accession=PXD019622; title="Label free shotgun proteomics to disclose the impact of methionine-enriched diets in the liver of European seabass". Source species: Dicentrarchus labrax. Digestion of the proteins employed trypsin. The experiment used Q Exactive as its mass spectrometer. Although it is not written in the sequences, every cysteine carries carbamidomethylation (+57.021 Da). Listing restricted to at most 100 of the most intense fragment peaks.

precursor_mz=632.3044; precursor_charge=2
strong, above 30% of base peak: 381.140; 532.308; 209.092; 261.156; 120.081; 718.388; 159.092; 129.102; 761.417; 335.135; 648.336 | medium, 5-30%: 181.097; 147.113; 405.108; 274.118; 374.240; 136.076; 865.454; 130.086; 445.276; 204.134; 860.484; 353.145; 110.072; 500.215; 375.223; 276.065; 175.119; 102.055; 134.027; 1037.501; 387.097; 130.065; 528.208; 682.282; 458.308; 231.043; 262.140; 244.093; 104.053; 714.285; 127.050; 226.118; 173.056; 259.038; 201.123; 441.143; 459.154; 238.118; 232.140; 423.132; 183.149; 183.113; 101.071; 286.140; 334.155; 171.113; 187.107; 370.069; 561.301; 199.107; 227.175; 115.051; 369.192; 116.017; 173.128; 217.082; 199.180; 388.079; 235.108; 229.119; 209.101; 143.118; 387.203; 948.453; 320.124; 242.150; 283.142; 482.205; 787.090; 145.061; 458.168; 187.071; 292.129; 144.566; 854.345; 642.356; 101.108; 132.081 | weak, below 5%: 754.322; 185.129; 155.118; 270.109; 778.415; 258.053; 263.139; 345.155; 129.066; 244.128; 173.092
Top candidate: EPGDFWSALGGK (firm)
PTMs: none
Calculated mass: 1262.5932 Da
Cleavages seen: 9 of 11
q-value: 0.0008
Stretches of unproven order: E1-P2, G3-D4
Peak assignments:
ion	m/z
imm(K)	101.108
a1	102.055
int GG	115.051
imm(F)	120.081
y1-18	129.102
y1-17	130.086
int LG-28	143.118
int GD-28	145.061
y1	147.113
imm(W)	159.092
int LG	171.113
int GD	173.056
int AL	185.129
y2-17	187.107
a2	199.107
y2	204.134
b2-18	209.092
int ALG	242.150
y3-17	244.128
y3	261.156
int PGD	270.109
int WS	274.118
int GDF	320.124
int FW	334.155
int WSA	345.155
y4	374.240
b4-18	381.140
y5	445.276
b5-18	528.208
y6	532.308
b6-18	714.285
y7	718.388
y8	865.454
y10	1037.501